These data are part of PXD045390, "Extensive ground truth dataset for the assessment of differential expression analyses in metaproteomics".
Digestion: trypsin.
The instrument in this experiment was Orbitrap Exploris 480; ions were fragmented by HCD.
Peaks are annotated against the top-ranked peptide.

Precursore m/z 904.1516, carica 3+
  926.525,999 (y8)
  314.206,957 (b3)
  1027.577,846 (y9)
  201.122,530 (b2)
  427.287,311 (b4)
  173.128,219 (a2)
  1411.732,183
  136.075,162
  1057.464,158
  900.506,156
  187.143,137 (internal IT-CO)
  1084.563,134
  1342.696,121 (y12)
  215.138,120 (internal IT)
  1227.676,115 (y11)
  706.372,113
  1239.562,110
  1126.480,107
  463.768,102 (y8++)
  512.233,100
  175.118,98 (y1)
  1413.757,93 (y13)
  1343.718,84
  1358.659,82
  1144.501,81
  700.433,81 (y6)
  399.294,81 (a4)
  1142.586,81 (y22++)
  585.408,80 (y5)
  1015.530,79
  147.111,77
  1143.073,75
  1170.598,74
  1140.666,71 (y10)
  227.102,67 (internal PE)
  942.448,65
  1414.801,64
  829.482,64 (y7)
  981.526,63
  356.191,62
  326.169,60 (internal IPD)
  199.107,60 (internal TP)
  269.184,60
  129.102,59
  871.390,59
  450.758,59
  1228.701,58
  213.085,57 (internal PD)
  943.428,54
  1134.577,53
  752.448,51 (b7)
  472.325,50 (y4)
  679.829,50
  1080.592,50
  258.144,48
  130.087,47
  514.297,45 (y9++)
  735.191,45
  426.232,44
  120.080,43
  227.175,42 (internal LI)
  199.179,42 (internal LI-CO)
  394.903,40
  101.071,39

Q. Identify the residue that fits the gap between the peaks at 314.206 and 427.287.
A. Observed difference: 113.081. Matching residue: leucine or isoleucine (L/I). Residue mass: 113.084.

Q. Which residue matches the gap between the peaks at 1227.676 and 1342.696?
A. The gap amounts to 115.020; the matching residue is aspartate (D) at residue mass 115.027.

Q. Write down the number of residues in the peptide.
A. Peptide length = 26 residues.

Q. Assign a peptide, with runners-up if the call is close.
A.
* TVLIPDLGAGC(+57.02)SLADSITPEDIALLR [0.99]

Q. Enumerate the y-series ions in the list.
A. y1, y4, y5, y6, y7, y8, y9, y10, y11, y12, y13 and y22.

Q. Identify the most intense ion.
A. That peak, m/z 926.525, is y8: the last 8 residues (PEDIALLR), charge 1+.